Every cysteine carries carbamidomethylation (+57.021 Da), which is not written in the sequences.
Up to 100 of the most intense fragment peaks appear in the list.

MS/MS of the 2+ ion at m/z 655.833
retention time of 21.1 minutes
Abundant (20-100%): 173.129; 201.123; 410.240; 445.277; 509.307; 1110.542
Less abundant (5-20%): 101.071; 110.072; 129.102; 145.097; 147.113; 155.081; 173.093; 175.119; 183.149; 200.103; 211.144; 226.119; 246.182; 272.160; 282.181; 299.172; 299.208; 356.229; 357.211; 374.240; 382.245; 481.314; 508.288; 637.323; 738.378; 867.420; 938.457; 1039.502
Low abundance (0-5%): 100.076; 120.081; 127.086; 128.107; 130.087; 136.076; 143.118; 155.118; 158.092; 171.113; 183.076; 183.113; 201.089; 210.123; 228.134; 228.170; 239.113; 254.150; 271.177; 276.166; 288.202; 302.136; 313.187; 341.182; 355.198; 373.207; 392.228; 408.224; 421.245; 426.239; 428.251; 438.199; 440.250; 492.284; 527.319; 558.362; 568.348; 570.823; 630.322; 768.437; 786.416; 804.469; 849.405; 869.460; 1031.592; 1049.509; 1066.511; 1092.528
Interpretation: TVATAETEGYLR (very strong)
Modified residues: none
Molecular formula: C56H91N15O21
Calculated mass: 1309.6514 Da
Protein: Multifunctional procollagen lysine hydroxylase and glycosyltransferase LH3 (PLOD3, O60568)
Protein's organism: Homo sapiens
Neutral mass: 1309.651 Da
Order not shown by the fragments: T1-V2, G9-Y10
Annotation:
175.12,y1
288.20,y2
508.29,y4
637.32,y5
738.38,y6
867.42,y7
938.46,y8
1039.50,y9
1110.54,y10
201.12,b2
272.16,b3
373.21,b4
158.09,y1-NH3
271.18,y2-NH3
849.41,y7-H2O
1092.53,y10-H2O
183.11,b2-H2O
254.15,b3-H2O
355.20,b4-H2O
426.24,b5-H2O
173.13,a2
143.12,int VA-CO
145.10,int AT-CO
155.08,int AT-H2O
171.11,int VA
173.09,int AT
302.14,int TAE
136.08,Imm-Y

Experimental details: Sample species: Homo sapiens. Sample conditions: material: lung tissue; clinical group: lung squamous cell carcinoma tumor; method: label-free LC-MS/MS, Q Exactive, basic reversed-phase fractionation; fraction: bRPLC fraction 03. Fragmentation technique: HCD.